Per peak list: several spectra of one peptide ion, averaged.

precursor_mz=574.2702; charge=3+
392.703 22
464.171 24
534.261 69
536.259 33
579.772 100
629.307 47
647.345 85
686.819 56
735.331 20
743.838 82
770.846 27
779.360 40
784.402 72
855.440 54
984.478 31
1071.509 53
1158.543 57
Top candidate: YANDVSSEAHIEVMR
Assignment confidence: almost certain
Chemical formula: C72H113N21O26S; Explained intensity: 100%; Cleavages seen: 11 of 14
Peak labels: 392.703 -> y6^2+; 464.171 -> b4; 534.261 -> y4; 536.259 -> y9^2+; 579.772 -> y10^2+; 629.307 -> y11^2+; 647.345 -> y5; 686.819 -> y12^2+; 735.331 -> y13-17^2+; 743.838 -> y13^2+; 770.846 -> y14-17^2+; 779.360 -> y14^2+; 784.402 -> y6; 855.440 -> y7; 984.478 -> y8; 1071.509 -> y9; 1158.543 -> y10

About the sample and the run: Organism(s): Zea mays. Fragmentation method: CID.